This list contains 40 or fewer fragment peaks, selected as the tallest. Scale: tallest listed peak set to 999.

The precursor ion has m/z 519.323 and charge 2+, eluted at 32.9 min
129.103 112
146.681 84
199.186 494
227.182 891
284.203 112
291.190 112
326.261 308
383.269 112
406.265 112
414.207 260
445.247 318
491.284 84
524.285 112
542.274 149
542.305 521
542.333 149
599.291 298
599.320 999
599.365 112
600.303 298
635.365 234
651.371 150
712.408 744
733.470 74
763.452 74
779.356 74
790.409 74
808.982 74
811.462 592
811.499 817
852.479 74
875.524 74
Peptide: LIVIGPPGSGK, 0.99
Modified residues: none
Elemental formula: C48H84N12O13
Theoretical neutral mass: 1036.6281 Da
Matched intensity: 60%
Bond coverage: 5 of 10
Protein: adenylate kinase (LOC100194305, B4FI76)
Position in protein: 31-41
Stretches of unproven order: P7-K11
What each peak is: y5 (445.247), y6 (542.305), y7 (599.320), y8 (712.408), y9 (811.462), b2 (227.182), b3 (326.261), y1-18 (129.103), y6-18 (524.285), a2 (199.186), int(IVIG) (383.269)

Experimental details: Species in the dataset: Arabidopsis thaliana and Zea mays. Protease used: trypsin. Instrument = TripleTOF 5600.